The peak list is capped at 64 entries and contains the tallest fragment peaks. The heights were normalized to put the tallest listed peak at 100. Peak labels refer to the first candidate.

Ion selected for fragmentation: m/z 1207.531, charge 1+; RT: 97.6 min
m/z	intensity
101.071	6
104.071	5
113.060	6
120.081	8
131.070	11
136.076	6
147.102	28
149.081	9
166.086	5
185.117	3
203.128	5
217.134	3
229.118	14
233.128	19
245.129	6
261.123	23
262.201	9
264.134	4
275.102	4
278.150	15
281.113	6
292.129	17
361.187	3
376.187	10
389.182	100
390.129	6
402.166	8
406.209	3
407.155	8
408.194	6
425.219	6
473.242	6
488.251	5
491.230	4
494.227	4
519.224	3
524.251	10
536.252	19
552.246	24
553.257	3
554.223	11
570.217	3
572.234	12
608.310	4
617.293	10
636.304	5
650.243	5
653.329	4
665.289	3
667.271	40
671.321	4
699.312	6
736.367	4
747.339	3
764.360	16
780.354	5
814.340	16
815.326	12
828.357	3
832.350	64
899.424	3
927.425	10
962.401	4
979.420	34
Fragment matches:
Q immonium: 101.071
F immonium: 120.081
Y immonium: 136.076
y1: 166.086
b2: 229.118
y2: 281.113
b3: 376.187
int. PYQ: 389.182
int. QYD: 407.155
int. FPY: 408.194
b4: 473.242
int. FPYQ: 536.252
int. PYQY: 552.246
y4-H2O: 554.223
int. YQYD: 570.217
y4: 572.234
a5: 608.310
b5: 636.304
int. PYQYD: 667.271
a6: 736.367
b6-NH3: 747.339
b6: 764.360
y6-H2O: 814.340
y6-NH3: 815.326
y6: 832.350
a7: 899.424
b7: 927.425
y7-NH3: 962.401
y7: 979.420
Candidate sequences: {"VEFPYQYDF": "99%"}
Mods: none
Formula: C60H74N10O17
Backbone bonds with an ion: 7 of 8
Protein: Bridge-like lipid transfer protein family member 2 (BLTP2, Q14667)
Residues: 826-834
Species: Homo sapiens
Neutral mass: 1206.524 Da
Residues the ladder does not order: V1-E2

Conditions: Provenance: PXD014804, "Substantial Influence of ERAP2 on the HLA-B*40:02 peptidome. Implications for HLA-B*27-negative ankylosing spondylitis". The sample originates from Homo sapiens. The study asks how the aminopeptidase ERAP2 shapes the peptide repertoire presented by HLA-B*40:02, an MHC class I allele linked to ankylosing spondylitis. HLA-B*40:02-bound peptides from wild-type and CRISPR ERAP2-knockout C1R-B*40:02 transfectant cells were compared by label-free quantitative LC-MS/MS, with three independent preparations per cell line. Prep note: protease digestion skipped. Fragmentation was carried out by HCD, with Q Exactive as the instrument.